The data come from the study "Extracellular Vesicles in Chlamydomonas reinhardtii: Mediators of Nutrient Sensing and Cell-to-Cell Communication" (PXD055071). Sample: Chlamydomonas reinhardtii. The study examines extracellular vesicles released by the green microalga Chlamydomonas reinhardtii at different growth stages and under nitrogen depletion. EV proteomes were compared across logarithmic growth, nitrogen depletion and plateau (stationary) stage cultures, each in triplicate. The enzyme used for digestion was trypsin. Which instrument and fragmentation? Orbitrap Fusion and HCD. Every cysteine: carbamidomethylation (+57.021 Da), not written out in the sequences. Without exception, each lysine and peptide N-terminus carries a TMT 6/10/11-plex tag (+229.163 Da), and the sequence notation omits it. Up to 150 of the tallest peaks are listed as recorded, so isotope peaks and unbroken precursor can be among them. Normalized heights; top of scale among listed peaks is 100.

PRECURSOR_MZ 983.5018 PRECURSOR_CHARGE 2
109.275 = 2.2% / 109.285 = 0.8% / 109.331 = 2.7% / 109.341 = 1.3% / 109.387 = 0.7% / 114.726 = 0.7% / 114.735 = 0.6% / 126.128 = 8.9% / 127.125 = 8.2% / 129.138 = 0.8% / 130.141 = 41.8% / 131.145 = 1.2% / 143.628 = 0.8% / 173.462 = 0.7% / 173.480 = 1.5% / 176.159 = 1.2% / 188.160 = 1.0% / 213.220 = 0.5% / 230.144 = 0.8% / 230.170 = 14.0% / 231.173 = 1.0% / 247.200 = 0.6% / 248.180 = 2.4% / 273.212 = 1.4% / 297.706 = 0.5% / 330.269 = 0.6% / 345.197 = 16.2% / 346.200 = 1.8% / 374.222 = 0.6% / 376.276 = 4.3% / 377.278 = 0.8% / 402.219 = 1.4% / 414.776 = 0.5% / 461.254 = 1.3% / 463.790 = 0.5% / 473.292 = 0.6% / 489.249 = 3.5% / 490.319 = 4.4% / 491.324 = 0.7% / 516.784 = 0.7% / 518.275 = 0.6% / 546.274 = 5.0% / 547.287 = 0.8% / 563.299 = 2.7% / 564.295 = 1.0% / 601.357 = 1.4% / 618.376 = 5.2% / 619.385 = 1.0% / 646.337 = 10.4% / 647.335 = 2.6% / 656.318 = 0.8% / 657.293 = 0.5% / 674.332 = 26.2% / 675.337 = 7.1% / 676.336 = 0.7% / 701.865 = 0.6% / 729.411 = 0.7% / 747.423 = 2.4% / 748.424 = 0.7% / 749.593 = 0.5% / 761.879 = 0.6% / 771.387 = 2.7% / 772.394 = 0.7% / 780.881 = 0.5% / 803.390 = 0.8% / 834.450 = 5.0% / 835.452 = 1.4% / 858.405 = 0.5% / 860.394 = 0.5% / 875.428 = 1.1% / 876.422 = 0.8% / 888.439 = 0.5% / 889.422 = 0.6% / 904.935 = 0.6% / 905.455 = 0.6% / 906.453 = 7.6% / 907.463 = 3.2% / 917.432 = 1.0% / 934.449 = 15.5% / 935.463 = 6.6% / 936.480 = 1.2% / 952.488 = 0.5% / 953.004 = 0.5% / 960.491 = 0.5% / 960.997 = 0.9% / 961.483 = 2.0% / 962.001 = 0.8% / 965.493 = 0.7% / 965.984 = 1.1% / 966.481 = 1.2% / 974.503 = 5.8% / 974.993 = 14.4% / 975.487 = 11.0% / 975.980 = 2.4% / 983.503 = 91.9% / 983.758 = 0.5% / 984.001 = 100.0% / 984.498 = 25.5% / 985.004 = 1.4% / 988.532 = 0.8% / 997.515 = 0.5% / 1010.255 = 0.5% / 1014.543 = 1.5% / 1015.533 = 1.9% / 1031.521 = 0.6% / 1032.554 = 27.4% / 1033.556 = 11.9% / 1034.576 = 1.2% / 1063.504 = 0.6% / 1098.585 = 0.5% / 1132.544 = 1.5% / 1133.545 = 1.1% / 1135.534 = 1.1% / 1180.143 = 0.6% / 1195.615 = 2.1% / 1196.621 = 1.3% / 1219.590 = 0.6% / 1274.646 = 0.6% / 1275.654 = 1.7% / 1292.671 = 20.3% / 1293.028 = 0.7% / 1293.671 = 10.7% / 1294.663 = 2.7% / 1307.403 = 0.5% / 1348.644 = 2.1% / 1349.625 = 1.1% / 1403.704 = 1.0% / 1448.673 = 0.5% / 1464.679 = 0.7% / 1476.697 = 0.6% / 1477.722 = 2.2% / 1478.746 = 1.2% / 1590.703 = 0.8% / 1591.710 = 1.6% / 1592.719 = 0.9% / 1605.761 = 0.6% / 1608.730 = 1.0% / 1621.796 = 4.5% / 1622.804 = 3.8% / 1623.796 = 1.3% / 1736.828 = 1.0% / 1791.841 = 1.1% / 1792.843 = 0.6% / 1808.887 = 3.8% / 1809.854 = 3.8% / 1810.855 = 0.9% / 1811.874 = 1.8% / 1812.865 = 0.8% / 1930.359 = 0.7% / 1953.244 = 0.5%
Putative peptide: DGSGQPYPTSEQNK
Match confidence: almost certain, 99%
Mods: only the fixed ones | Share of listed intensity explained: 88% | Bond coverage: 13 of 13 | Order not shown by the fragments: none
What each peak is: 126.128 tag reporter, 127.125 tag reporter, 129.138 tag reporter, 130.141 tag reporter, 131.145 tag reporter, 230.170 tag ion, 231.173 tag ion isotope, 345.197 b1, 346.200 b1 isotope, 374.222 a2, 376.276 y1, 377.278 y1 isotope, 402.219 b2, 461.254 a3, 473.292 y2-17, 489.249 b3, 490.319 y2, 491.324 y2 isotope, 516.784 y7(2+), 518.275 a4, 546.274 b4, 601.357 y3-17, 618.376 y3, 619.385 y3 isotope, 646.337 a5, 647.335 a5 isotope, 656.318 b5-18, 657.293 b5-17, 674.332 b5, 675.337 b5 isotope, 676.336 b5 2nd isotope, 701.865 y10-18(2+), 729.411 y4-18, 747.423 y4, 748.424 y4 isotope, 771.387 b6, 772.394 b6 isotope, 834.450 y5, 835.452 y5 isotope, 906.453 a7, 907.463 a7 isotope, 917.432 b7-17, 934.449 b7, 974.503 precursor-18(2+), 974.993 precursor-17(2+), 975.487 precursor-17(2+) isotope, 975.980 precursor-17(2+) 2nd isotope, 983.503 precursor(2+), 984.001 precursor(2+) isotope, 984.498 precursor(2+) 2nd isotope, 985.004 precursor(2+) 3rd isotope, 1014.543 y7-18, 1015.533 y7-17, 1031.521 b8, 1032.554 y7, 1033.556 y7 isotope, 1132.544 b9, 1133.545 b9 isotope, 1195.615 y8, 1196.621 y8 isotope, 1219.590 b10, 1274.646 y9-18, 1275.654 y9-17, 1292.671 y9, 1293.671 y9 isotope, 1294.663 y9 2nd isotope, 1348.644 b11, 1403.704 y10-17, 1476.697 b12, 1477.722 y11, 1590.703 b13, 1621.796 y13, 1622.804 y13 isotope, 1623.796 y13 2nd isotope